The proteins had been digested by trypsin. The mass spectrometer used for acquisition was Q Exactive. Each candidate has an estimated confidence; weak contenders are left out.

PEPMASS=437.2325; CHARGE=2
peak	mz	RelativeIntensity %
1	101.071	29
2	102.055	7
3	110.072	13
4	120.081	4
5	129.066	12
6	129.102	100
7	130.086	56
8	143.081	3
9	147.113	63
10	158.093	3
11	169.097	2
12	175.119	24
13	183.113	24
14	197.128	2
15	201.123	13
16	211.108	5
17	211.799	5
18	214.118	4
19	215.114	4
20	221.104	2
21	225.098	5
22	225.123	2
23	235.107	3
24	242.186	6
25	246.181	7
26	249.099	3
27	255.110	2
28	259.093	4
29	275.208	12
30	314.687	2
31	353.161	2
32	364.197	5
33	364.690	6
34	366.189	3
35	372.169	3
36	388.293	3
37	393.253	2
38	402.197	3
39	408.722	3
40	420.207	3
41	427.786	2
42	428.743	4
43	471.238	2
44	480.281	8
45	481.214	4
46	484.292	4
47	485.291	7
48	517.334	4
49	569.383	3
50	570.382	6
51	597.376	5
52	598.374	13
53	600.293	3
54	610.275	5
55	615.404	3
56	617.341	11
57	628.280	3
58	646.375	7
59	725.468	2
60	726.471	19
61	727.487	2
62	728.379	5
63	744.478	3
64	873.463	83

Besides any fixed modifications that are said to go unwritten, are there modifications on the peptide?
None to report.

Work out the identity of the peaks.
{"a2": 101.07, "immonium H": 110.07, "immonium F": 120.08, "b2": 129.07, "y1-H2O": 129.10, "y1-NH3": 130.09, "y1": 147.11, "y2": 246.18, "y6-H2O(2+)": 364.20, "y6-NH3(2+)": 364.69, "int(HSF)": 372.17, "y3": 393.25, "y7(2+)": 408.72, "int(HSFV)": 471.24, "y4": 480.28, "b5": 481.21, "a6": 600.29, "b6-H2O": 610.28, "y5": 617.34, "b6": 628.28, "y6-NH3": 728.38, "precursor": 873.46}

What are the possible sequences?
GAQHSFVK, probability 0.99

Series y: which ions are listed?
y1, y2, y3, y4, y5 and y7.

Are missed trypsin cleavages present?
None present.

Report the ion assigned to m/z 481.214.
m/z 481.214 corresponds to b5, i.e. the first 5 residues (GAQHS), charge 1+.

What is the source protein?
Uncharacterized oxidoreductase YmfI (ymfI, O31767), residues 155 to 162.